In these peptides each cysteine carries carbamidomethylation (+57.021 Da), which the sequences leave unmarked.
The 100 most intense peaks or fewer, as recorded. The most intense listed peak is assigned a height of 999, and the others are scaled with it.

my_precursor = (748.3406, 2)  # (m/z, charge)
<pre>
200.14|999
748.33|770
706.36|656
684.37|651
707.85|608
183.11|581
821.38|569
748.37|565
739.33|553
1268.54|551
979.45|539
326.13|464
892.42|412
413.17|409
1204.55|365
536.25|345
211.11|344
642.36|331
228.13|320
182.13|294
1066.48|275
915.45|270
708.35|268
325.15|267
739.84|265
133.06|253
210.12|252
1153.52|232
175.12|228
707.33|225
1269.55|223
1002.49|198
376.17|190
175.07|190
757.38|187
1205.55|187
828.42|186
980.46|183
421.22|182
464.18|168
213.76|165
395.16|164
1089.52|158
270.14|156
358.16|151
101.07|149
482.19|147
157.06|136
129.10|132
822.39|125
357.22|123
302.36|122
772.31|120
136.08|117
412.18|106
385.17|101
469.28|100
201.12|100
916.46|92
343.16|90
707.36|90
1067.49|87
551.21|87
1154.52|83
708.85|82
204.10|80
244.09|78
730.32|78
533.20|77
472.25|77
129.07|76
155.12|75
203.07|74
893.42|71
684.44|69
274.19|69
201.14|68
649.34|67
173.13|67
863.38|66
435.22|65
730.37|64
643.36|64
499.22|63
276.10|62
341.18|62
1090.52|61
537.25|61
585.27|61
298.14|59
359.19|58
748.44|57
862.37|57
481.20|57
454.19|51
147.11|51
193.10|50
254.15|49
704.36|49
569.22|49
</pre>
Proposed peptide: QVDSSSAN[Deamidated]GIDM[Oxidation]VR - 0.99
Molecular formula: C58H98N18O26S
Monoisotopic mass: 1494.6620 Da
Share of listed intensity explained: 62%
Backbone bonds with an ion: 12 of 13
Observed mass: 1494.667 Da
Order not fixed by the main ion series: Q1-V2
Peak annotations: y1 175.12; y2 274.19; y3 421.22; y4 536.25; y5 649.34; y6 706.36; y7 821.38; y8 892.42; y9 979.45; y10 1066.48; y11 1153.52; y12 1268.54; b2 228.13; b3 343.16; y3-CH4SO 357.22; y4-CH4SO 472.25; y6-CH4SO 642.36; y7-CH4SO 757.38; y8-CH4SO 828.42; y9-CH4SO 915.45; y10-CH4SO 1002.49; y11-CH4SO 1089.52; y12-CH4SO 1204.55; b2-H2O 210.12; b2-NH3 211.11; b3-H2O 325.15; b3-NH3 326.13; b4-H2O 412.18; b4-NH3 413.17; b5-H2O 499.22; b8-H2O 772.31; a1 101.07; a2 200.14; parent-H2O^2 739.33; internal SS-H2O 157.06; internal SS 175.07; internal DS 203.07; internal AN[Deamidated]G 244.09; a2 13C 201.14; y4 13C 537.25; y6-CH4SO 13C 643.36; y6 13C 707.36; parent-H2O^2 13C 739.84; y7 13C 822.39; y8 13C 893.42; y9-CH4SO 13C 916.46; y9 13C 980.46; y10 13C 1067.49; y11-CH4SO 13C 1090.52; y11 13C 1154.52; y12-CH4SO 13C 1205.55; y12 13C 1269.55

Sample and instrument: The sample was prepared from Legionella pneumophila. Digestion protease: trypsin. The fragmentation method was HCD, and the measurements were made on Q Exactive.